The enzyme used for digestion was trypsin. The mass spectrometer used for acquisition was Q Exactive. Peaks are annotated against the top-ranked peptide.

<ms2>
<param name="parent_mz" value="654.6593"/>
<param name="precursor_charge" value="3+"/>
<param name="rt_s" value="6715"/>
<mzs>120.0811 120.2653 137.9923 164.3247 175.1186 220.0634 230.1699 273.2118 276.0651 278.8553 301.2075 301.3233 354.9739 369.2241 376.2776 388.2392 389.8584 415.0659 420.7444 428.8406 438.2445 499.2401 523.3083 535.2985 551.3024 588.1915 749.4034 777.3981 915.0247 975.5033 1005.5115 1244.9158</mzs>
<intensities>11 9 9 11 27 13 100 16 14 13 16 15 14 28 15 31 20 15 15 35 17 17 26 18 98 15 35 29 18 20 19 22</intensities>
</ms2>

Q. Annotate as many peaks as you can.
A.
ion	m/z
y1 +R	175.1186
y3 +PP	369.2241
b1 +(+229.16)-A	301.2075
b2 +S	388.2392
b3 +Y	551.3024
b5 +PE	777.3981
b7 +ID	1005.5115
y4-H3PO4	438.2445
y5-H3PO4	535.2985
a1	273.2118
a3	523.3083
a5	749.4034
whole tag	230.1699

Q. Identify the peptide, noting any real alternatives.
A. (+229.16)-ASYPEIDVQPPS(+79.97)PPR (prob. 0.99)